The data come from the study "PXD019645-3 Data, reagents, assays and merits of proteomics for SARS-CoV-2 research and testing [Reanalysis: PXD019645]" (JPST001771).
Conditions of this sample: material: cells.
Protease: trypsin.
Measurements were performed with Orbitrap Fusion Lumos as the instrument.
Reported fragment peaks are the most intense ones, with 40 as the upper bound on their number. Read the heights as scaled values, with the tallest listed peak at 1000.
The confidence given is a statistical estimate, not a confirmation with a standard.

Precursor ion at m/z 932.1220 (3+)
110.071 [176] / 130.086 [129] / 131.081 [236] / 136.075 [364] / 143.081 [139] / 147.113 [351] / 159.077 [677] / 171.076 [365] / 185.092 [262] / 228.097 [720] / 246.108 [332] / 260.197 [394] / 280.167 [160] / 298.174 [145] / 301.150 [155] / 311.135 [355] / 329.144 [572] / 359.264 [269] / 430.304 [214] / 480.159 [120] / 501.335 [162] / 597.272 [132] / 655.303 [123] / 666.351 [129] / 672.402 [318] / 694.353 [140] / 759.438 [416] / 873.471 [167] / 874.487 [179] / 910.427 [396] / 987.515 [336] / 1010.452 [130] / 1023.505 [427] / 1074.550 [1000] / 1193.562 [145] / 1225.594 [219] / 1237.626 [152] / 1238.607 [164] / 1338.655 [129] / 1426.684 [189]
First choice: TGSTPSIASTHSELSTYSNNSGNAAVIK 0.99
Calculated monoisotopic mass: 2793.3417 Da; Explained intensity: 70%; Bonds covered: 14 of 27; Measured neutral mass: 2793.344 Da
Labelled peaks:
y11: 1074.550
b3-18: 228.097
b2: 159.077
b4-18: 329.144
y8: 759.438
y2: 260.197
Y immonium: 136.075
y1: 147.113
y10: 987.515
b3: 246.108
y7: 672.402
y3: 359.264
internal PS: 185.092
a2: 131.081
y4: 430.304
H immonium: 110.071
y9: 873.471
y5: 501.335
internal PSI-18: 280.167
y12: 1237.626
internal PSI: 298.174
internal AA: 143.081
y13: 1338.655
y1-17: 130.086